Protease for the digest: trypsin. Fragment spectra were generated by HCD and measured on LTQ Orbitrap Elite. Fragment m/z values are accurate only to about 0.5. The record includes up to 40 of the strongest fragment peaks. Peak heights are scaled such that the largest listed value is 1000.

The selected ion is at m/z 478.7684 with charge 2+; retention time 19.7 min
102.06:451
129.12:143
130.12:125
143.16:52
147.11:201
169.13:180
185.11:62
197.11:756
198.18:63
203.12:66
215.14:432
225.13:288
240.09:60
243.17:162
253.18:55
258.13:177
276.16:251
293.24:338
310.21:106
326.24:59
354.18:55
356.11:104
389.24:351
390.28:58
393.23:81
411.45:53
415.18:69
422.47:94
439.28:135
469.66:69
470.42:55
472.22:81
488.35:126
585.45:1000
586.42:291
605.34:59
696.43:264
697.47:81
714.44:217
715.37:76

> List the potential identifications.
ELEPVIEK [0.99]

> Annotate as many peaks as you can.
mz,ion
585.45,y5
102.06,a1
215.14,a2
389.24,y3
293.24,y5^2+
586.42,y5 M+1
225.13,b2-18
696.43,y6-18
276.16,y2
714.44,y6
147.11,y1
258.13,y2-18
243.17,b2
129.12,y1-18
488.35,y4
697.47,y6-18 M+1
715.37,y6 M+1
390.28,y3 M+1
354.18,b3-18

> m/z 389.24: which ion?
Ion: y3. m/z: 389.24. Corresponds to the last 3 residues (IEK), charge 1+.

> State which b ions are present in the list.
b2.